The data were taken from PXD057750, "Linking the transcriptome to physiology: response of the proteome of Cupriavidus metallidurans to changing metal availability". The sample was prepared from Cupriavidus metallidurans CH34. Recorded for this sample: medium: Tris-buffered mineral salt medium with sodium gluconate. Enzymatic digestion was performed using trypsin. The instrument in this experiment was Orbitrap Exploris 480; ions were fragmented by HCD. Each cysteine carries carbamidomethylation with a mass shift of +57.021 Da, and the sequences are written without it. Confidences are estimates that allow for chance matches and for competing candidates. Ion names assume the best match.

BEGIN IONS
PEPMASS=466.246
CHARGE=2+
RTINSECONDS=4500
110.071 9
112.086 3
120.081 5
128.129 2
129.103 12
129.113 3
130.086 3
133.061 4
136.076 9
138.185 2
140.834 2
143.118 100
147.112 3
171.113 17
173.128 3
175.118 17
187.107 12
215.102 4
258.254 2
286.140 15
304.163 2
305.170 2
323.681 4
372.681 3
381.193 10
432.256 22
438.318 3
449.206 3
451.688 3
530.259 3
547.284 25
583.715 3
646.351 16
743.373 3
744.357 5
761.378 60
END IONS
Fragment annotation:
immonium R-NH3	112.09
immonium R	129.11
a2	143.12
b2	171.11
y1	175.12
internal DV-CO	187.11
internal DV	215.10
b3	286.14
y2	304.16
y5^2+	323.68
y6-NH3^2+	372.68
y6^2+	381.19
y3	432.26
y4-NH3	530.26
y4	547.28
y5	646.35
y6-H2O	743.37
y6-NH3	744.36
y6	761.38
Rank 1: GIDVDKER, probability 99%
Mods: none
Molecular formula: C38H66N12O15
Calculated mass: 930.4771 Da
Share of listed intensity explained: 82%
Cleavages seen: 6 of 7
Precursor neutral mass: 930.477 Da
Specificity: one end was not made by the enzyme
Residues whose order the peaks leave open: G1-I2